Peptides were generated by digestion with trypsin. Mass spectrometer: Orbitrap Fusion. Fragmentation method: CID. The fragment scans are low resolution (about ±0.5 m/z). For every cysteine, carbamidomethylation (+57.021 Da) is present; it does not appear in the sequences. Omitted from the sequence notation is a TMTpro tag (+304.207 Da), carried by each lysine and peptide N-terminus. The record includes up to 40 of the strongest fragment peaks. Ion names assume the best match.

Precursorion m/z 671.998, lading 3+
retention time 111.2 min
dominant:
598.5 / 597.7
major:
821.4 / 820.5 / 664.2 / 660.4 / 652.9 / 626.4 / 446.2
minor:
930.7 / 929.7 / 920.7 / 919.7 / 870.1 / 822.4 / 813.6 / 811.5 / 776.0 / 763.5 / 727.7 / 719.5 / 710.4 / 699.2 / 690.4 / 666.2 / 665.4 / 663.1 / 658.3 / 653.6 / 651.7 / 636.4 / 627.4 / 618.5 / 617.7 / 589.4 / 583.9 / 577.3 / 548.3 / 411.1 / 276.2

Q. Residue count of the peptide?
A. A total of 15 residues.

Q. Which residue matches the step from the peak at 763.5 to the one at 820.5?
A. The step is 57.0; glycine (G) has residue mass 57.0 and matches it.

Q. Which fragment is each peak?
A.
y2: 276.2
y4: 446.2
y5: 577.3
y6: 664.2
y7: 763.5
y8: 820.5
y12^2+: 663.1
b3: 690.4
b8^2+: 626.4
b10^2+: 719.5
b12^2+: 813.6
b13^2+: 870.1
b10-H2O^2+: 710.4
b7^2+ or y11^2+: 597.7
y6 13C: 665.4

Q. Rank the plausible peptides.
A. QEQMCNVGVSMGLTR (very strong, 99%)

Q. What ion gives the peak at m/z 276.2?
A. The peak at m/z 276.2 is the ion y2, which here means the last 2 residues (TR), charge 1+.